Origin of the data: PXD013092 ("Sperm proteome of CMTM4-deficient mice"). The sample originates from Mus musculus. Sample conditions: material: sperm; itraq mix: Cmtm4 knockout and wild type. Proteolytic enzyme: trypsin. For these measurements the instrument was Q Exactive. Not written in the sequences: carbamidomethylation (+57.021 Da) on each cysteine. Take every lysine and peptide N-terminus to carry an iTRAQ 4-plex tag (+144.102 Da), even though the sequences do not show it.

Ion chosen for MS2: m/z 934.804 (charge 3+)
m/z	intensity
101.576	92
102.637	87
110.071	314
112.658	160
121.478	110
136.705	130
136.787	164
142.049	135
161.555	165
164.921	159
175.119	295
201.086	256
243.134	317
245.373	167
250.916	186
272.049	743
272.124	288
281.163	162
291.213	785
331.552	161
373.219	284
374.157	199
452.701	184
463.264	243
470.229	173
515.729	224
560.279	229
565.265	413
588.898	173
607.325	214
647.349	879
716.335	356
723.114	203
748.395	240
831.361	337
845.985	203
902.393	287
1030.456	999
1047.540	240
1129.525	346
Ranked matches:
1. DQAQEDAQVAAEILEIADTPSGDK | 90%
Formula: C112[13C]6H192N30[15N]2O46
Theoretical neutral mass: 2801.3810 Da
Intensity explained: 49%
Backbone bonds with an ion: 10 of 23
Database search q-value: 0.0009
From protein: Annexin A6 (Anxa6, P14824)
Residues: 517-540
Species: Mus musculus
Measured neutral mass: 2801.390 Da
Order taken from the database: D1-E5, A10-E15, I16-D18, P20-S21, G22-D23
Labelled peaks:
101.576	92	?
102.637	87	?
110.071	314	?
112.658	160	?
121.478	110	?
136.705	130	?
136.787	164	?
142.049	135	?
161.555	165	?
164.921	159	?
175.119	295	?
201.086	256	int. AE
243.134	317	int. EI
245.373	167	?
250.916	186	?
272.049	743	?
272.124	288	int. AAE
281.163	162	?
291.213	785	y1
331.552	161	?
373.219	284	?
374.157	199	?
452.701	184	?
463.264	243	y3
470.229	173	?
515.729	224	?
560.279	229	?
565.265	413	?
588.898	173	?
607.325	214	?
647.349	879	y5
716.335	356	b5
723.114	203	?
748.395	240	y6
831.361	337	b6
845.985	203	?
902.393	287	b7
1030.456	999	b8
1047.540	240	y9
1129.525	346	b9